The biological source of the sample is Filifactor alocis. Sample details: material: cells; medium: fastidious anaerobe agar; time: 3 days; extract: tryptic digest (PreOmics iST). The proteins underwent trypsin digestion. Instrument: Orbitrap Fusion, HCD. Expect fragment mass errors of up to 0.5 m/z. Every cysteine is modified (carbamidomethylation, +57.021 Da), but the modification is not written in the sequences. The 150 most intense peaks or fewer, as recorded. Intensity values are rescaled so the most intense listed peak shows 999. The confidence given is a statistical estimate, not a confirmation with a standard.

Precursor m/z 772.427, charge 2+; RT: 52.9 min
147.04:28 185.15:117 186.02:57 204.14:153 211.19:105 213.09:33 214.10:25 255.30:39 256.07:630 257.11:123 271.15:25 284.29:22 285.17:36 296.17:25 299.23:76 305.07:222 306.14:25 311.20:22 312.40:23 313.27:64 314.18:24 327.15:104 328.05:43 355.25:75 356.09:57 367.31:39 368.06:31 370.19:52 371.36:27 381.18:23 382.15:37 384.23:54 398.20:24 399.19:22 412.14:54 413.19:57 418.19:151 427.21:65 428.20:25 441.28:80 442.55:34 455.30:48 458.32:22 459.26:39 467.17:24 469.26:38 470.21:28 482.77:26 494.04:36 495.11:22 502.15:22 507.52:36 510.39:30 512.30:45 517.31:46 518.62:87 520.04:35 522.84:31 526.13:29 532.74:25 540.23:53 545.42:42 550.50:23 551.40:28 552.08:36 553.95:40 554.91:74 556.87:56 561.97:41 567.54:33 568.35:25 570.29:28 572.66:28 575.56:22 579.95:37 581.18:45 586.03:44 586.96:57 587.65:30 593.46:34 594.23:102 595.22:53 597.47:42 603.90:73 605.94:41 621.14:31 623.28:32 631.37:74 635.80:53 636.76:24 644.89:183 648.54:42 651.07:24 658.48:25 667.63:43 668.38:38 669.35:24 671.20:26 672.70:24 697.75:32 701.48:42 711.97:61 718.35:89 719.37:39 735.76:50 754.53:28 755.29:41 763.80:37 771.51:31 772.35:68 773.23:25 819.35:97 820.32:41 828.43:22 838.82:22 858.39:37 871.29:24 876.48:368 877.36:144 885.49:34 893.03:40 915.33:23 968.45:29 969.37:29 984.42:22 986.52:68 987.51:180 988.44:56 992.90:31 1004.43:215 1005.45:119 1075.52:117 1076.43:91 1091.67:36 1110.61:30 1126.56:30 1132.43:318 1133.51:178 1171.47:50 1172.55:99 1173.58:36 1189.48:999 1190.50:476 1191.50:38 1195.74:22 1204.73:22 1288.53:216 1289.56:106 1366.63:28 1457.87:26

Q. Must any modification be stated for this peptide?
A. No, nothing to report.

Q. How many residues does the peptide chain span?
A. 17 residues long.

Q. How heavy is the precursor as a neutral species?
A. Take the m/z, subtract 1.00728, multiply what remains by 2, and you get 1542.839 Da.

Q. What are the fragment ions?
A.
147.04: y1 +K
204.14: y2 +G
305.07: y3 +T
418.19: y4 +L
517.31: y5 +V
631.37: y6 +N
718.35: y7 +S
819.35: y8 +T
876.48: y9 +G
1004.43: y10 +Q
1075.52: y11 +A
1132.43: y12 +G
1189.48: y13 +G
1288.53: y14 +V
644.89: y14^2
256.07: b3 +AAI
412.14: b5 +VG
469.26: b6 +G
540.23: b7 +A
1126.56: b13
858.39: y9-H2O
987.51: y10-NH3
1171.47: y13-H2O
1172.55: y13-NH3
327.15: a4
384.23: a5
441.28: a6
512.30: a7
719.37: y7 13C
820.32: y8 13C
877.36: y9 13C
988.44: y10-NH3 13C
1005.45: y10 13C
1076.43: y11 13C
1133.51: y12 13C
1173.58: y13-NH3 13C
1190.50: y13 13C
1289.56: y14 13C

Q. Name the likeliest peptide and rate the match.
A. AAIVGGAQGTSNVLTGK
Probability correct: 0.99